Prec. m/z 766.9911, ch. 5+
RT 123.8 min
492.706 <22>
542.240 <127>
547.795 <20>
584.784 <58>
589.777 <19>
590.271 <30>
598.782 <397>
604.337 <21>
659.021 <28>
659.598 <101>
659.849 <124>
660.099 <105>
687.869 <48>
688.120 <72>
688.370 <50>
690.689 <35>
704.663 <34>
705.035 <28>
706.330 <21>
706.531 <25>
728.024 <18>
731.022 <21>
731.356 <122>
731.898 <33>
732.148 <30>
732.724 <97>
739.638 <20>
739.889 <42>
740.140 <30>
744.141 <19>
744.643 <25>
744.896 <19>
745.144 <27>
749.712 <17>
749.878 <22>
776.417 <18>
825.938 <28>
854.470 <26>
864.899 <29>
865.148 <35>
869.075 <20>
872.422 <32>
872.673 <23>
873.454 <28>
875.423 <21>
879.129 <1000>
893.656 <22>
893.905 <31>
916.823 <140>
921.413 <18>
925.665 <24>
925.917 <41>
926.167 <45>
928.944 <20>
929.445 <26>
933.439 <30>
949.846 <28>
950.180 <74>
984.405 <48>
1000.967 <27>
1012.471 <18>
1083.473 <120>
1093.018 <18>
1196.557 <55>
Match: YRYQDEEVLPPEHISPQVTNEVLGPELVHVSEK (prob. 60%)
Fragment matches:
- b7++, 492.706
- b8++, 542.240
- y10++, 547.795
- b9-H2O++, 589.777
- b9-NH3++, 590.271
- b9++, 598.782
- y11++, 604.337
- y18+++, 659.021
- y15++, 825.938
- b22+++, 875.423
- y24+++, 879.129
- y25+++, 916.823
- b15++, 928.944
- b15++ M+1, 929.445
- y26+++, 949.846
- y26+++ M+1, 950.180
- b7, 984.405
- b8, 1083.473
- b9, 1196.557

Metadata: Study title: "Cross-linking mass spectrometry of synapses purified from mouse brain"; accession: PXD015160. organism=Mus musculus. Conditions of this sample: material: hippocampal synaptosomes; treatment: DSSO cross-linking. The proteins were cleaved with trypsin. Peptides were fragmented with CID and the spectra were recorded on LTQ Orbitrap.